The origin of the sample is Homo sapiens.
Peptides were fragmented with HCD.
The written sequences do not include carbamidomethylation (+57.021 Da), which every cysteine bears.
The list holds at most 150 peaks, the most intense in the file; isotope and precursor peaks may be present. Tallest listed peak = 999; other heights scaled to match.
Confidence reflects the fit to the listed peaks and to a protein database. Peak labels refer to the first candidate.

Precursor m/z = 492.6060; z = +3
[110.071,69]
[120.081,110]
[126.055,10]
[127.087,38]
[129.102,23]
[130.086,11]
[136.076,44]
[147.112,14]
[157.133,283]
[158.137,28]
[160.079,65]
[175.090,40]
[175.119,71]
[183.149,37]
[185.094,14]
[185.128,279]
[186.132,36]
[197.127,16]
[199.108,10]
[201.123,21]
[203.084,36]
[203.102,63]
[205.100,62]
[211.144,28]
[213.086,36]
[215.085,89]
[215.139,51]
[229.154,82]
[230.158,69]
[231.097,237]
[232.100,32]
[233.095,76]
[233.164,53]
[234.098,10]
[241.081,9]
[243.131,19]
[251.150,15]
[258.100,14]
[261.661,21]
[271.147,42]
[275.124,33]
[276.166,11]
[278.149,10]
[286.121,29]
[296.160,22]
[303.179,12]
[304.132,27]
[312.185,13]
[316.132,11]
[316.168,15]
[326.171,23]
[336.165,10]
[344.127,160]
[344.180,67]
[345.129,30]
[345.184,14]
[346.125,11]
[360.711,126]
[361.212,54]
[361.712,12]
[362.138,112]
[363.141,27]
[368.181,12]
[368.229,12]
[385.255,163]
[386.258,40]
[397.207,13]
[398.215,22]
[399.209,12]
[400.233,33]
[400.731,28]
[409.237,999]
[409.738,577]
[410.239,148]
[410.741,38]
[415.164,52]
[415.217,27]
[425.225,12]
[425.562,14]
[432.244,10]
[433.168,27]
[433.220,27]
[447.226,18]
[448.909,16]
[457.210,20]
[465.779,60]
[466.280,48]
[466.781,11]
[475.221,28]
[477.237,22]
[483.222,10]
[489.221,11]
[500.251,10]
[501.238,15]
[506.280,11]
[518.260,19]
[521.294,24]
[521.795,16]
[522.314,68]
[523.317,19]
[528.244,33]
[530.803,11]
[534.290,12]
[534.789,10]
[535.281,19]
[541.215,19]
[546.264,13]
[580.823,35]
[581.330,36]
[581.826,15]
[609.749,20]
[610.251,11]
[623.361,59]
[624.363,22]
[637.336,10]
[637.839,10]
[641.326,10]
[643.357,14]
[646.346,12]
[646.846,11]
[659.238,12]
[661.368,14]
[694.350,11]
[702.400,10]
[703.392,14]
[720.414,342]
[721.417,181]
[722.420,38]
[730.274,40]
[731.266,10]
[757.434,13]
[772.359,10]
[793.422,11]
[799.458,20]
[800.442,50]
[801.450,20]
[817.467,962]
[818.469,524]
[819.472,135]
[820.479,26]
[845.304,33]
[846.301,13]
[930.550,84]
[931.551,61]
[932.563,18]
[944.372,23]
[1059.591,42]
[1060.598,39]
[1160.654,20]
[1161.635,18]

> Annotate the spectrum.
110.071 imm H | 157.133 a2 | 158.137 a2 isotope | 175.090 internal AM-28 | 175.119 y1 | 183.149 internal LP-28 | 185.128 b2 | 186.132 b2 isotope | 199.108 internal PT | 203.084 internal AM | 203.102 internal TE-28 | 205.100 internal MT-28 | 211.144 internal LP | 213.086 internal TE-18 | 215.085 internal MT-18 | 215.139 internal EL-28 | 231.097 internal TE | 232.100 internal TE isotope | 233.095 internal MT | 234.098 internal MT isotope | 243.131 internal EL | 261.661 y4^2+ | 278.149 internal PPT-18 | 286.121 internal AMT-18 | 296.160 internal PPT | 303.179 y5-18^2+ | 304.132 internal AMT | 312.185 y5^2+ | 316.168 b3 | 326.171 internal TEL-18 | 336.165 internal PTH | 344.127 internal MTE-18 | 344.180 internal TEL | 345.129 internal MTE-18 isotope | 345.184 internal TEL isotope | 360.711 y6^2+ | 361.212 y6^2+ isotope | 361.712 y6^2+ 2nd isotope | 362.138 internal MTE | 363.141 internal MTE isotope | 368.229 y3-17 | 385.255 y3 | 386.258 y3 isotope | 399.209 b4-18 | 400.233 y7-18^2+ | 400.731 y7-18^2+ isotope | 409.237 y7^2+ | 409.738 y7^2+ isotope | 410.239 y7^2+ 2nd isotope | 410.741 y7^2+ 3rd isotope | 433.220 internal PPTH | 465.779 y8^2+ | 466.280 y8^2+ isotope | 466.781 y8^2+ 2nd isotope | 475.221 internal MTEL | 521.294 y9-18^2+ | 521.795 y9-18^2+ isotope | 522.314 y4 | 523.317 y4 isotope | 528.244 b5-18 | 580.823 y10^2+ | 581.330 y10^2+ isotope | 623.361 y5 | 624.363 y5 isotope | 637.336 y11-18^2+ | 637.839 y11-18^2+ isotope | 641.326 b6-18 | 643.357 internal PPTHPI | 646.346 y11^2+ | 646.846 y11^2+ isotope | 702.400 y6-18 | 703.392 y6-17 | 720.414 y6 | 721.417 y6 isotope | 722.420 y6 2nd isotope | 799.458 y7-18 | 800.442 y7-17 | 801.450 y7-17 isotope | 817.467 y7 | 818.469 y7 isotope | 819.472 y7 2nd isotope | 820.479 y7 3rd isotope | 930.550 y8 | 931.551 y8 isotope | 1059.591 y9 | 1060.598 y9 isotope

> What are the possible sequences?
IAMTELPPTHPIR, almost certain, 99%

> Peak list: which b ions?
b2 and b3.

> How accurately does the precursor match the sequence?
A theoretical m/z of 492.6061 puts the error at -0.3 ppm.

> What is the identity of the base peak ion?
The ion y7^2+ gives the peak at m/z 409.237; it corresponds to the last 7 residues (PPTHPIR), charge 2+.

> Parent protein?
14-3-3 protein epsilon (YWHAE, P62258), residues 158 to 170.